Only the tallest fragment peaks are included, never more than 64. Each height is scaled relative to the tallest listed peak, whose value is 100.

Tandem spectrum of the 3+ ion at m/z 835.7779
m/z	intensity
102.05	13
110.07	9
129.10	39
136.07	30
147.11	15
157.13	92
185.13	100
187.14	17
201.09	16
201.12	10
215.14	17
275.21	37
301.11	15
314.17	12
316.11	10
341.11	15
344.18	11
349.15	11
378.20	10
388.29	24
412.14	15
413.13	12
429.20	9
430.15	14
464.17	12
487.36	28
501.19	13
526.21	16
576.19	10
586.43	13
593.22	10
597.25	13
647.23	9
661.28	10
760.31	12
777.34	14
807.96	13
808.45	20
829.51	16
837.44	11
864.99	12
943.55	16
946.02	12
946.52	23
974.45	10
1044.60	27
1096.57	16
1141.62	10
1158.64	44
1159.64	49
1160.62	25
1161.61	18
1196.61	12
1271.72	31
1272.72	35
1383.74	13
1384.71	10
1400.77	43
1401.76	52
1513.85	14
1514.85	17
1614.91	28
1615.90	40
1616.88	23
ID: IAEDNAYITIELN(deam)TNNEVVIKK (leaning, 75%)
Measured neutral mass: 2504.312 Da
Peak assignments: imm(E) at 102.05, y1-H2O at 129.10, imm(Y) at 136.07, y1 at 147.11, a2 at 157.13, b2 at 185.13, int IT-CO at 187.14, int AE at 201.09, int IT at 215.14, y2 at 275.21, int DNA at 301.11, b3 at 314.17, int AED at 316.11, int TIE at 344.18, int NAY at 349.15, int YIT at 378.20, y3 at 388.29, b4 at 429.20, int AEDN at 430.15, int DNAY at 464.17, y4 at 487.36, b5-NH3 at 526.21, y5 at 586.43, b6-NH3 at 597.25, b7-NH3 at 760.31, b7 at 777.34, y14++ at 808.45, y7 at 829.51, y15++ at 864.99, y8 at 943.55, y16++ at 946.52, b9-NH3 at 974.45, y9 at 1044.60, y19++ at 1096.57, y10-H2O at 1141.62, y10 at 1159.64, y21++ at 1196.61, y11 at 1272.72, y12-H2O at 1383.74, y12-NH3 at 1384.71, y12 at 1401.76, y13 at 1514.85, y14 at 1615.90

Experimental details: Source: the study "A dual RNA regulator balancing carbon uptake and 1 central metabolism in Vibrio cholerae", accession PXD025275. Organism(s): Vibrio cholerae O1 biovar El Tor str. N16961. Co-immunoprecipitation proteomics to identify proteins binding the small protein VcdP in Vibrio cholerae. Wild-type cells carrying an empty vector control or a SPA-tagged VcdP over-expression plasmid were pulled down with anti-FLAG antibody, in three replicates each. Sample details: material: cell lysate immunoprecipitate; genotype: wild type with SPA-tagged vcdP over-expression plasmid; treatment: anti-FLAG pull-down; medium: LB; time: mid-log phase. The sample was digested using trypsin. The measurements used Q Exactive Plus as the mass spectrometer and HCD for fragmentation.